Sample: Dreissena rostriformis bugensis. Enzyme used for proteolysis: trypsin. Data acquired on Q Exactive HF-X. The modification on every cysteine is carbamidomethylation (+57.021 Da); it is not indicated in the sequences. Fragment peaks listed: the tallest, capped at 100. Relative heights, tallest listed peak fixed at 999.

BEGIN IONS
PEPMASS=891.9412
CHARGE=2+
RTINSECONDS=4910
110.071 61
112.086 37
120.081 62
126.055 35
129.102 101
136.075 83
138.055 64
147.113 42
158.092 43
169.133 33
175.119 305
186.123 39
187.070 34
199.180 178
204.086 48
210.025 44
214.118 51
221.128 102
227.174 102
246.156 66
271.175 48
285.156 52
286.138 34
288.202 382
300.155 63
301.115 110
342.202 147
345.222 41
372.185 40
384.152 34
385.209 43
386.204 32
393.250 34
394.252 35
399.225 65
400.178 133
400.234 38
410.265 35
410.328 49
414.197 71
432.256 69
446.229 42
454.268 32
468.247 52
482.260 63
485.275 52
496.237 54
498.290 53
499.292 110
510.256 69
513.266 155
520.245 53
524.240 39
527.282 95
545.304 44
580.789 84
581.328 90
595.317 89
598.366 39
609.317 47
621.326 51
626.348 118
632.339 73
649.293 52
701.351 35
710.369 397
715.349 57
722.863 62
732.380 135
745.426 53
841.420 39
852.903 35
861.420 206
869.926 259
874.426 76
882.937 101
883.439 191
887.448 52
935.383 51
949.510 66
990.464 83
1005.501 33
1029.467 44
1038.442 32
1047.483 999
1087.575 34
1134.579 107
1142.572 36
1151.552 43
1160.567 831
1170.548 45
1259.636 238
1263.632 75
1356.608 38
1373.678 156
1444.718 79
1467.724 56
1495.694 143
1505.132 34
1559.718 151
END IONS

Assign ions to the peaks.
175.119 y1
288.202 y2
545.304 y5
632.339 y6
745.426 y7
949.510 y9
1134.579 y11
1263.632 y12
710.369 y13++
841.420 y15++
520.245 b4
649.293 b5
1151.552 b10
1495.694 b14
158.092 y1-NH3
271.175 y2-NH3
221.128 a2
882.937 precursor-H2O++
883.439 precursor-NH3++
112.086 imm. R-NH3
120.081 imm. F

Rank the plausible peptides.
TFDREGQGFISGAELR, probability 99%

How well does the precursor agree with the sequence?
Computed m/z 891.9421, giving -1.0 ppm error.

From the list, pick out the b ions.
b4, b5, b10 and b14.